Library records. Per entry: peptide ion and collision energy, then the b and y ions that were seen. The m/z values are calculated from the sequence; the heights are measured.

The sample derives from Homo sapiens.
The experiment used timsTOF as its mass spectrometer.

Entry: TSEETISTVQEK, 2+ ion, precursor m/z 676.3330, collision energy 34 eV
318.1296 67 b3+
404.2140 91 y3+
447.1722 54 b4+
503.2824 86 y4+
548.2198 59 b5+
604.3301 66 y5+
661.3039 73 b6+
691.3621 100 y6+
804.4462 88 y7+
905.4938 66 y8+
1034.5364 30 y9+
1163.5790 45 y10+
1250.6111 70 y11+

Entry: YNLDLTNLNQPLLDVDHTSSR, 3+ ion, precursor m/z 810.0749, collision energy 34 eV
278.1135 71 b2+
294.1484 43 y5++
351.6619 35 y6++
391.1976 56 b3+
401.1961 56 y7++
450.2307 41 y4+
458.7096 44 y8++
506.2245 35 b4+
515.2516 52 y9++
587.2896 33 y5+
619.3086 79 b5+
620.3200 35 y11++
684.3493 68 y12++
702.3165 38 y6+
720.3563 36 b6+
741.3708 59 y13++
797.9128 34 y14++
801.3849 24 y7+
834.3992 29 b7+
854.9343 100 y15++
905.4581 39 y16++
916.4119 15 y8+
947.4833 33 b8+
962.0002 38 y17++
1019.5136 79 y18++
1029.4960 20 y9+
1061.5262 20 b9+
1076.0557 30 y19++
1133.0771 45 y20++
1189.5848 18 b10+
1239.6328 31 y11+

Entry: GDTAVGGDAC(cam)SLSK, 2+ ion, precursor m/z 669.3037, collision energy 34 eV
274.1034 22 b3+
345.1405 29 b4+
434.2609 14 y4+
444.2089 43 b5+
501.2303 56 b6+
558.2518 33 b7+
594.2916 30 y5+
665.3287 38 y6+
780.3557 22 y7+
837.3771 41 y8+
894.3986 100 y9+
993.4670 18 y10+
1064.5040 46 y11+
1104.4626 26 b12+
1165.5518 23 y12+
1191.4946 40 b13+

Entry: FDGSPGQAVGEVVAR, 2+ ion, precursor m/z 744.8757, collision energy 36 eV
246.1561 36 y2+
263.1026 42 b2+
320.1241 33 b3+
345.2245 40 y3+
407.1561 100 b4+
444.2929 29 y4+
504.2089 34 b5+
561.2303 46 b6+
630.3569 83 y6+
689.2889 95 b7+
729.4254 28 y7+
760.3260 72 b8+
800.4625 62 y8+
859.3945 21 b9+
928.5211 16 y9+
985.5425 90 y10+
1082.5953 87 y11+
1144.5270 23 b12+
1226.6488 27 y13+
1243.5953 18 b13+

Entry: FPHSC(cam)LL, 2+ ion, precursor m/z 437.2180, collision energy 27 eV
245.1860 58 y2+
382.1874 38 b3+
469.2194 51 b4+
629.2501 100 b5+
726.3604 53 y6+
742.3341 51 b6+

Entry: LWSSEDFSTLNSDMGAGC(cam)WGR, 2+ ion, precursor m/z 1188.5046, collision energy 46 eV
578.2504 69 y4+
603.2773 100 b5+
635.2719 47 y5+
706.3090 56 y6+
763.3304 47 y7+
1053.4524 62 b9+
1210.4728 26 y11+